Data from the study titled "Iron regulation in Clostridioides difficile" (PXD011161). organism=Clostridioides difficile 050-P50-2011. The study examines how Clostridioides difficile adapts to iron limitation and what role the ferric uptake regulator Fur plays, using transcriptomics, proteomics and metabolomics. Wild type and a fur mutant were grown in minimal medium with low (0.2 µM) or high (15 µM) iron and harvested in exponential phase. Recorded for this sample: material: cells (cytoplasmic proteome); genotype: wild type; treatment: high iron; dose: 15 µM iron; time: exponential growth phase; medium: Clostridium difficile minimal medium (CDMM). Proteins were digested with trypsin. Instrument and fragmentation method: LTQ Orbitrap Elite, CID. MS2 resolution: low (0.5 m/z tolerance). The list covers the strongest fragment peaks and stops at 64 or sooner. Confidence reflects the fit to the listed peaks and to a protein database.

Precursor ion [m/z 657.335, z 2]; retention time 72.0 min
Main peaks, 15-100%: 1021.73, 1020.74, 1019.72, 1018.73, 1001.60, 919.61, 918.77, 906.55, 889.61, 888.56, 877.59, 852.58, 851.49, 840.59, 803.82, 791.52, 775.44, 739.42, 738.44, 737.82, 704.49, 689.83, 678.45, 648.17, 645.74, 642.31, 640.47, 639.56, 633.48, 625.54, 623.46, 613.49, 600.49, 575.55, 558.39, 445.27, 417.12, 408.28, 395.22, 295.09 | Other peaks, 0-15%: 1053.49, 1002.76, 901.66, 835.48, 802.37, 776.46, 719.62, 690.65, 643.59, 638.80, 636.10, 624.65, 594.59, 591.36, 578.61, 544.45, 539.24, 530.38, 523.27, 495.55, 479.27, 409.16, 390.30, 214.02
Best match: FM[+15.9949]LDLAQAFNK (probable)
Mods: oxidation on M2; Chemical formula: C60H92N14O17S; Intensity explained: 28%; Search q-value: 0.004; Precursor neutral mass: 1312.655 Da; Residues whose order the peaks leave open: F1-M2, L3-D4, A6-Q7, A8-F9, N10-K11
Peaks accounted for:
mz,ion
479.27,y4
678.45,y6
791.52,y7
1019.72,y9
295.09,b2
523.27,b4
835.48,b7
1053.49,b9
1001.60,y9-H2O
390.30,b3-H2O or y3-H2O
408.28,b3 or y3
888.56,b8-H2O or y8-H2O
906.55,y8 or b8
648.17,parent-H2O++
1002.76,y9-H2O M+1
1020.74,y9 M+1